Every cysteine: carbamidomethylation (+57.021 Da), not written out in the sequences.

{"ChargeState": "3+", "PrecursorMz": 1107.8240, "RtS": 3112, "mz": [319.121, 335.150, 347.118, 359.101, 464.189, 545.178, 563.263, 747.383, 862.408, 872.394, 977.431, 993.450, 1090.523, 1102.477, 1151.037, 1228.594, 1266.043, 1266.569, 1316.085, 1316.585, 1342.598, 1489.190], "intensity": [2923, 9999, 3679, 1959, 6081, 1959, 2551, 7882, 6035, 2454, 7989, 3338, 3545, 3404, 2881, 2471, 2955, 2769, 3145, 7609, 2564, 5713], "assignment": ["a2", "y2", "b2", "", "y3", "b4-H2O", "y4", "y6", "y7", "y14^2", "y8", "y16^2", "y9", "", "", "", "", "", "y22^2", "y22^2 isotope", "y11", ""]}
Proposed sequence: WCSEKTETGQELECLQDHLDDLAVECR (0.90)
Mods: only the fixed ones
Chemical formula: C136H213N39O52S3
Monoisotopic mass: 3320.4384 Da
Precursor error: +3.5 ppm
Cleavages seen: 12 of 26
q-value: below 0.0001
Protein's organism: Mus musculus

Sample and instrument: Sample: Mus musculus. Sample conditions: strain: GAN-KP gastric cancer cells; material: extracellular vesicles from conditioned medium. Enzyme used for proteolysis: trypsin. Measurements were performed with Q Exactive as the instrument.